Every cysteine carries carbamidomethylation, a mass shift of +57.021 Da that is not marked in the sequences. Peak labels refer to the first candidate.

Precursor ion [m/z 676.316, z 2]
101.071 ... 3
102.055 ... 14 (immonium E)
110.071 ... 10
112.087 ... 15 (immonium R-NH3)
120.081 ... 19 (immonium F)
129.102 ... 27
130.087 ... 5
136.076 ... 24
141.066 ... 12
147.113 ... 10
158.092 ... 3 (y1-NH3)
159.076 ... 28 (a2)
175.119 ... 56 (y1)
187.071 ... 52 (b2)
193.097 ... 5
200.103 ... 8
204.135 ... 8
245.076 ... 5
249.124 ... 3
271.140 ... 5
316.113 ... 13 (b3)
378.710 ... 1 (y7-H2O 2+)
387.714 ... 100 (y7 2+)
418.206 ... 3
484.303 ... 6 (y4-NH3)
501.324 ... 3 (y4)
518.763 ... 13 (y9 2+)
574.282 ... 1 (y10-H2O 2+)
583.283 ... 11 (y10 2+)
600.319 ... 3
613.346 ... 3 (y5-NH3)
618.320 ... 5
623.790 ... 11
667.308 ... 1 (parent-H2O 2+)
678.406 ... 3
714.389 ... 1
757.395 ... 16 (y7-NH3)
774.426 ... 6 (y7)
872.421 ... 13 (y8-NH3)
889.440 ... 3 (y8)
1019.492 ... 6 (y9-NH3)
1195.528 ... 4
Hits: {"GEEFDGSEAVRR": "99%"}
Modifications: none
Calculated mass: 1350.6164 Da
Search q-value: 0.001

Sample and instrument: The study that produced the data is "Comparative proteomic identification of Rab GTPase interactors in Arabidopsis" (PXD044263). This sample is of Arabidopsis thaliana origin. Sample conditions: strain: Col-0; material: roots; treatment: naphthyl acetic acid; dose: 5 µM; time: 3 days after treatment (17 days growth); medium: 0.3x Murashige and Skoog, 1% sucrose, liquid; extract: anti-GFP co-immunoprecipitation of crosslinked microsomes. The protein sample was treated with trypsin for digestion. Mass spectrometer used: Q Exactive.